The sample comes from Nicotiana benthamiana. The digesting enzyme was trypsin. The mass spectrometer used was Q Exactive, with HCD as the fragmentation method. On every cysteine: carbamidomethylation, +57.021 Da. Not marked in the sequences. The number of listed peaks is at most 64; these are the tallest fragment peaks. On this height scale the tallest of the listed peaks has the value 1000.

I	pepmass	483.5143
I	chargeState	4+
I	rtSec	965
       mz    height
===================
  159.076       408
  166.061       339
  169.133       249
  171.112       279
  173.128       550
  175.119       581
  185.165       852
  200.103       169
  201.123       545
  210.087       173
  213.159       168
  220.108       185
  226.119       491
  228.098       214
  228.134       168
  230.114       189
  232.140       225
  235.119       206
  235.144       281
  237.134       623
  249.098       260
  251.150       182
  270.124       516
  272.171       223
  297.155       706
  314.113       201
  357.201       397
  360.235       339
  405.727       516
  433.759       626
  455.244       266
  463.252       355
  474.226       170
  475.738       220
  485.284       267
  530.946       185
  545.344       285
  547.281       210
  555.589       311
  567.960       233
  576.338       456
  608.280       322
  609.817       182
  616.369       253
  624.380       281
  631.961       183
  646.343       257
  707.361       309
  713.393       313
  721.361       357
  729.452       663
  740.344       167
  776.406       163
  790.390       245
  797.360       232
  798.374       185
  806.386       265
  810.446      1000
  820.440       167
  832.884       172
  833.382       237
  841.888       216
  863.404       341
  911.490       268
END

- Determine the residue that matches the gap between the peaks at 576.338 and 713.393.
  The spacing comes out at 137.055. That corresponds to histidine (H), residue mass 137.059.

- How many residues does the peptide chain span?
  Peptide length = 18 residues.

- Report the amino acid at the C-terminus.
  Lysine, K.

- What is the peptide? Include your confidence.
  LVQHENVTVTPHLGASTK
Assignment confidence: near certain
Close rivals: n/a

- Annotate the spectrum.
  - a2, 185.17
- b2, 213.16
- y7²⁺, 357.20
- y8²⁺, 405.73
- y17⁴⁺, 455.24
- y5, 463.25
- y15³⁺, 530.95
- y6, 576.34
- b11²⁺, 609.82
- y7, 713.39
- b6, 721.36
- y8, 810.45
- b7, 820.44
- y9, 911.49